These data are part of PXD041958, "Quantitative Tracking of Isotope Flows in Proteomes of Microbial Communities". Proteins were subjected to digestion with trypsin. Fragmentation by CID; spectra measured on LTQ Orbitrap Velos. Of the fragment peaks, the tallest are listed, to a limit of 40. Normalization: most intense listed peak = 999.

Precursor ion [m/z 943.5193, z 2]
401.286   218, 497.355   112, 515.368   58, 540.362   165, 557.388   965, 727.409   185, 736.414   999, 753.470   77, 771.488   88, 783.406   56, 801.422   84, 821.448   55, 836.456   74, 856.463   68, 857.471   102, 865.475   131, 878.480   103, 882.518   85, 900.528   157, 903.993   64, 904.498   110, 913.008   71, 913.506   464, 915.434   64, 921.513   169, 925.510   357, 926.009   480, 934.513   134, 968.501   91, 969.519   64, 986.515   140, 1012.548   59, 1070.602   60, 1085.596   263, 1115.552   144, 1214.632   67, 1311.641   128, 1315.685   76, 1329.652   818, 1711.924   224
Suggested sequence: ITAQ(deam)GGLSKEEVDRLIR (confident)
Chemical formula: C80H140N24O28
Monoisotopic mass: 1885.0269 Da
Matched intensity: 64%
Backbone bonds with an ion: 9 of 16
Stretches of unproven order: I1-T2, A3-Q4, G5-K9
Peak identities:
  736.414 y13++
  557.388 y4
  1329.652 b13
  1711.924 b16
  401.286 y3
  727.409 y13-H2O++
  540.362 y4-NH3
  900.528 y7
  1115.552 b11
  986.515 b10
  934.513 precursor-H2O++
  1311.641 b13-H2O
  857.471 b9
  968.501 b10-H2O
  771.488 y6
  882.518 y7-H2O
  753.470 y6-H2O
  836.456 y15++
  856.463 b16++
  1214.632 b12
  1012.548 y8-NH3